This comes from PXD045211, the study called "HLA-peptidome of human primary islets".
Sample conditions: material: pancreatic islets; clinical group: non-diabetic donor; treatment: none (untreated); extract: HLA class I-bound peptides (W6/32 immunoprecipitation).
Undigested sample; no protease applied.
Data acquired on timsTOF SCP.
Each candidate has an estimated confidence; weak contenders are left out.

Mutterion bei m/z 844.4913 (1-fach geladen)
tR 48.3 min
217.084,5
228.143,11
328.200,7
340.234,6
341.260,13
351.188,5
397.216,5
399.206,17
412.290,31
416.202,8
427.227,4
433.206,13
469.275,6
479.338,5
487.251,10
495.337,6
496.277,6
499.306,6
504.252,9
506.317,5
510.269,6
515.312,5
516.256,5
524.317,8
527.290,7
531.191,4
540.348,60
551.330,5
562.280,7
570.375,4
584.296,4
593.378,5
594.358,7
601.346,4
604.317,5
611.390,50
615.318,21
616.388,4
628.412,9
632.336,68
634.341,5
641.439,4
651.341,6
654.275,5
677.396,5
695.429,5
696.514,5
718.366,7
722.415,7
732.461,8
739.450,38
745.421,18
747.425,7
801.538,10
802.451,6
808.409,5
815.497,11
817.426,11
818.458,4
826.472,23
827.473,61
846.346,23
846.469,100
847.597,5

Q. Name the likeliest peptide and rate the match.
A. VLKAQAQS
Match confidence: confident, 99%

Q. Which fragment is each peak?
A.
| m/z | ion |
|---|---|
| 433.206 | y4 |
| 504.252 | y5 |
| 632.336 | y6 |
| 745.421 | y7 |
| 341.260 | b3 |
| 412.290 | b4 |
| 540.348 | b5 |
| 611.390 | b6 |
| 739.450 | b7 |
| 615.318 | y6-NH3 |
| 593.378 | b6-H2O |
| 594.358 | b6-NH3 |
| 722.415 | b7-NH3 |
| 826.472 | precursor-H2O |
| 827.473 | precursor-NH3 |
| 328.200 | internal KAQ |
| 399.206 | internal AQAQ |